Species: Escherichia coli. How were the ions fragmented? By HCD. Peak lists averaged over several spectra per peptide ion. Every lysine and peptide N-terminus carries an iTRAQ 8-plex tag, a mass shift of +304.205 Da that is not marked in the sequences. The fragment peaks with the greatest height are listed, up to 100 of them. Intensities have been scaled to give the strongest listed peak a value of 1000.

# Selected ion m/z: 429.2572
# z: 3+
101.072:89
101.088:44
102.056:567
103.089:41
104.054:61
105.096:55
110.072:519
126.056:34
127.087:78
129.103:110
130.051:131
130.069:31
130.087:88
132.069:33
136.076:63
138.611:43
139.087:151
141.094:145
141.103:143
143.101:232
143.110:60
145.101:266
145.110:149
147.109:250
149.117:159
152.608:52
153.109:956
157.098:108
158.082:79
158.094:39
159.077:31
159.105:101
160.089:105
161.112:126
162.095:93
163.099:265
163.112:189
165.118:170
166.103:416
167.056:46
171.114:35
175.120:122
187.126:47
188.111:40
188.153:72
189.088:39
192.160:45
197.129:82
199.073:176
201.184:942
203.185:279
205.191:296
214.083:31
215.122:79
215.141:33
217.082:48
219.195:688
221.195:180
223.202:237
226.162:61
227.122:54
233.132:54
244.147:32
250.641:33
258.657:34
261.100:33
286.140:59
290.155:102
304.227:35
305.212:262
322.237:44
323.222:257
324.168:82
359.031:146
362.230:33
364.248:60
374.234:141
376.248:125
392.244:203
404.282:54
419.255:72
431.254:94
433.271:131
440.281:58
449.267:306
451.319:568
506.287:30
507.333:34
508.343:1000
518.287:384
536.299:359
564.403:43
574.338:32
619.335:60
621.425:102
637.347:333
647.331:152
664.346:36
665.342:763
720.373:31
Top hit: SGSELGK (99%)
Mods: only the fixed ones
Chemical formula: C41[13C]14H96N14[15N]2O18
Calculated mass: 1284.7499 Da
Share of listed intensity explained: 32%
Bonds covered: 6 of 6
Protein match: Adenylate kinase (adk, P69441)
Residues: 41-47
Organism: Escherichia coli
Order not shown by the fragments: none
Annotated peaks: y2 508.343; b4 665.342; y1 451.319; imm E 102.056; b3-H2O 518.287; b3 536.299; a4 637.347; b2 449.267; whole tag 305.212; b1 392.244; b4-H2O 647.331; y3 621.425; b2-H2O 431.254; y5²⁺ 419.255; y1²⁺ 226.162; a1 364.248